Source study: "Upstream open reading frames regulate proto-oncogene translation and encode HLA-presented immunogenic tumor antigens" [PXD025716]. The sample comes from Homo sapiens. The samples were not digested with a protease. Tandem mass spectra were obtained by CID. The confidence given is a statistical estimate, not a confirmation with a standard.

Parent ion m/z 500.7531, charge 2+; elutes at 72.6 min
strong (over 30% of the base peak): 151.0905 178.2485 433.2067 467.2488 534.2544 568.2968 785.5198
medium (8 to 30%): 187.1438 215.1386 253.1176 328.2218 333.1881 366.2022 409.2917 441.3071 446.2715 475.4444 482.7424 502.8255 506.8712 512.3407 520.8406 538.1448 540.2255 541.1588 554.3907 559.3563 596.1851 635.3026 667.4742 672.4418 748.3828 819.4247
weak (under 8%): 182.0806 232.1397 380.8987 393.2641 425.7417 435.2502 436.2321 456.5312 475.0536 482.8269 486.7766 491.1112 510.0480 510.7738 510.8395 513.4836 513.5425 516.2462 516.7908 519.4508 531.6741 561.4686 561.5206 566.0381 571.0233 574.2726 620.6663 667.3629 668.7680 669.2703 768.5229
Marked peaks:
ion	m/z
y1 +Y	182.0806
y2 +A	253.1176
y3 +I	366.2022
y4 +T	467.2488
y5 +T	568.2968
y6 +V	667.3629
b4	433.2067
b5 +T	534.2544
b6 +T	635.3026
b7 +I	748.3828
b8 +A	819.4247
b5-H2O	516.2462
Proposed peptides:
* GEFVTTIAY 99%
Modifications: none
Chemical formula: C47H69N9O15
Intensity explained: 38%
Backbone bonds with an ion: 6 of 8
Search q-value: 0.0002
Measured neutral mass: 999.492 Da
Looks chimeric with: TILIILTGR, 2+, precursor 500.33. Ions: b2 215.1386, y2 232.1397, b3 328.2218, y3 333.1881, b4 441.3071, y4 446.2715, b5 554.3907, y5 559.3563, b6 667.4742, y6 672.4418, b7 768.5229, y7 785.5198